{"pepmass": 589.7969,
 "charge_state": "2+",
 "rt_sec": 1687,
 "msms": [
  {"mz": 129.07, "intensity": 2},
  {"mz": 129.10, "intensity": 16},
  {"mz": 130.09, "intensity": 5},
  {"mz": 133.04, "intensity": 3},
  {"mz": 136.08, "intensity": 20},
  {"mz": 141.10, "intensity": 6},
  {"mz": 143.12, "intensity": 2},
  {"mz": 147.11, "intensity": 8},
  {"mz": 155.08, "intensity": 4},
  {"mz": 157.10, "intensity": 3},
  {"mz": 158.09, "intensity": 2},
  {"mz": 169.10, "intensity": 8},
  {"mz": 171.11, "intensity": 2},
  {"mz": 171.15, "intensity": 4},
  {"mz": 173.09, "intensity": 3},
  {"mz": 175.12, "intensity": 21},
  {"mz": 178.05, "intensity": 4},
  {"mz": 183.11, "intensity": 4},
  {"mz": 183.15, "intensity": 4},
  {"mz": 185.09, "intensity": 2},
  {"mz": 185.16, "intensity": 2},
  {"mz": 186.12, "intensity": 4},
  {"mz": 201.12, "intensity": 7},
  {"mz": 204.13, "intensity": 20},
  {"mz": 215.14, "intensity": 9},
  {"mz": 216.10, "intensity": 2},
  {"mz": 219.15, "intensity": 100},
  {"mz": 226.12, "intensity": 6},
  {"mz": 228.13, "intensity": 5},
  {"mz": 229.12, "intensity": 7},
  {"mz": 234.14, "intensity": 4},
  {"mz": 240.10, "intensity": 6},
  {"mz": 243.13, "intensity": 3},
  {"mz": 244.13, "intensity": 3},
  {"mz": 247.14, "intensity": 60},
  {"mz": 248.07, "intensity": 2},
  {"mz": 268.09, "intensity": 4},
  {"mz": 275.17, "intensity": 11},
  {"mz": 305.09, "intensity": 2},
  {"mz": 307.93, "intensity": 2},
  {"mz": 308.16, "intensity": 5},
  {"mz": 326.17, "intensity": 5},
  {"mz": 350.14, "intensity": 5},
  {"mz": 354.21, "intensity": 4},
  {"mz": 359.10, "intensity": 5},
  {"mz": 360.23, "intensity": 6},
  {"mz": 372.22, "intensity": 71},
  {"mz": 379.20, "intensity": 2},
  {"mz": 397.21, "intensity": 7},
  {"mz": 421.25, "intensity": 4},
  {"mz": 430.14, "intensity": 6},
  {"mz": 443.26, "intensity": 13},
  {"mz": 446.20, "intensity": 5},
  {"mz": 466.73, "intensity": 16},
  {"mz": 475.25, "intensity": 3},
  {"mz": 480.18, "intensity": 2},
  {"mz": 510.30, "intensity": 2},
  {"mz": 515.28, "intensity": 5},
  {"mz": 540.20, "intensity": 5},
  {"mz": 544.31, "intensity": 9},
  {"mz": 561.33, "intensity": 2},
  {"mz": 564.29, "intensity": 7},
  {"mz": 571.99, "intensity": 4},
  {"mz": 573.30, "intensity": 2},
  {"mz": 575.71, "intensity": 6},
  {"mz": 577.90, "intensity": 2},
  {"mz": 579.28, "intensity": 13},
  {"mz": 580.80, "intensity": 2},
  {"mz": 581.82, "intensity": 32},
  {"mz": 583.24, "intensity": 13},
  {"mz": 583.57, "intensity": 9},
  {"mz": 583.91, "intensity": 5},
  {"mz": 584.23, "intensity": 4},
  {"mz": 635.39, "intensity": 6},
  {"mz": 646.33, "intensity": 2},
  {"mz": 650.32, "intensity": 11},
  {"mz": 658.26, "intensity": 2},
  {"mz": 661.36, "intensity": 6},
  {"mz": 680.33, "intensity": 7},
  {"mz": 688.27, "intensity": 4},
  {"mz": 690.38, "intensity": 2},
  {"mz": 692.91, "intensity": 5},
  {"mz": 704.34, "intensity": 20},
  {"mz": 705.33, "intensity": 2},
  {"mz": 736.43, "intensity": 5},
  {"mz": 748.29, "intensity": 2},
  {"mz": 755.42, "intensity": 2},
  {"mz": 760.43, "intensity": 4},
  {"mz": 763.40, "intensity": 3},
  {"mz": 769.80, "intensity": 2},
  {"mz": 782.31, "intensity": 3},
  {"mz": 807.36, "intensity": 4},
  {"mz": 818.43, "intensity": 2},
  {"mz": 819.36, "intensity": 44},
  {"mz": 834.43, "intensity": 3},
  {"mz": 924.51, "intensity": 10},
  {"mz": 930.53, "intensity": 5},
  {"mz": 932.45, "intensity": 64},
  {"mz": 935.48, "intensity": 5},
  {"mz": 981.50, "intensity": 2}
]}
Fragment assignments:
ion	m/z
a2+	219.15
y4+	372.22
y9+	932.45
b2+	247.14
y8+	819.36
y2+	204.13
y7+	704.34
y1-H2O+	129.10
y9++	466.73
y5+	443.26
y3+	275.17
y6+	544.31
y1+	147.11
int AP	169.10
int ID-CO	201.12
int ID	229.12
int AP-CO	141.10
b3+	360.23
int PAG	226.12
y1-NH3+	130.09
b7+	807.36
y4-H2O+	354.21
int TA-H2O	155.08
y2-H2O+	186.12
immonium C(cam)	133.04
b4+	475.25
int TA	173.09
int AG	129.07
precursor-H2O++	580.80
Best match: FVIDC(cam)TAPAGK
Est. probability: 0.99
PTMs: carbamidomethylation on C5
Mass error: -0.8 ppm
Bonds covered: 9 of 10
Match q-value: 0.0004

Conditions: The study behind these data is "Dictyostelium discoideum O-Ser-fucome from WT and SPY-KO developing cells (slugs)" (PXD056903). Sample from Dictyostelium discoideum. Experimental condition: strain: AX3; genotype: wild type; treatment: immunoprecipitation with anti-O-Ser-fucose antibody; extract: anti-FOS immunoprecipitate. The digesting enzyme was trypsin. Precursors were fragmented using HCD; instrument: Q Exactive Plus.